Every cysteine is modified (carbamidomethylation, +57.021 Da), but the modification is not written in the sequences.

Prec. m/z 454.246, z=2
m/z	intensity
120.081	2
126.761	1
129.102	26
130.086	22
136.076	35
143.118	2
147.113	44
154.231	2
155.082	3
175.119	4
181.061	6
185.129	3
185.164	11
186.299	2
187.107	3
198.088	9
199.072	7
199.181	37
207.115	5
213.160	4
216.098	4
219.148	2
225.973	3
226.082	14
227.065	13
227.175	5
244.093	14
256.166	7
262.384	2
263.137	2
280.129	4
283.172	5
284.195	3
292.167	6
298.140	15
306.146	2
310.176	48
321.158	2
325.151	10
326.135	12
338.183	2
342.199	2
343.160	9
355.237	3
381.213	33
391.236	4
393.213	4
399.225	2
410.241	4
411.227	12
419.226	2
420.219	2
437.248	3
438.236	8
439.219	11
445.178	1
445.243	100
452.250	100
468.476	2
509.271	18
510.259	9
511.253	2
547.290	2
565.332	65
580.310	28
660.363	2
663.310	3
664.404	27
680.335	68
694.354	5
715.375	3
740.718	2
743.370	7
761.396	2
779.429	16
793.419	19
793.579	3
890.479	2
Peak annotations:
147.113 → y_1
310.176 → y_2
381.213 → y_3
452.250 → y_4
565.332 → y_5
283.172 → y_5 2+
664.404 → y_6
779.429 → y_7
244.093 → b_2
343.160 → b_3
129.102 → y_1-H2O
130.086 → y_1-NH3
292.167 → y_2-H2O
226.082 → b_2-H2O
227.065 → b_2-NH3
325.151 → b_3-H2O
326.135 → b_3-NH3
438.236 → b_4-H2O
439.219 → b_4-NH3
509.271 → b_5-H2O
510.259 → b_5-NH3
580.310 → b_6-H2O
743.370 → b_7-H2O
216.098 → a_2
445.243 → p-H2O 2+
185.129 → internal IA
185.164 → internal VI-CO
213.160 → internal VI
256.166 → internal IAA
284.195 → internal VIA
306.146 → internal AAY
355.237 → internal VIAA
399.225 → internal DVIA
419.226 → internal IAAY
136.076 → immonium Y
Sequence: QDVIAAYK [99%]
Modifications: none
Molecular formula: C41H66N10O13
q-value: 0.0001
Measured neutral mass: 906.477 Da

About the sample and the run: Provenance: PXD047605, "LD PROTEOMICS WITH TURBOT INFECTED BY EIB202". The sample was obtained from Scophthalmus maximus. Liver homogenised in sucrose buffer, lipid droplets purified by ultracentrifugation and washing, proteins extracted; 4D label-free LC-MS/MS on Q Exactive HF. The digesting enzyme was trypsin. Instrument used: Q Exactive HF. Fragmentation used: HCD.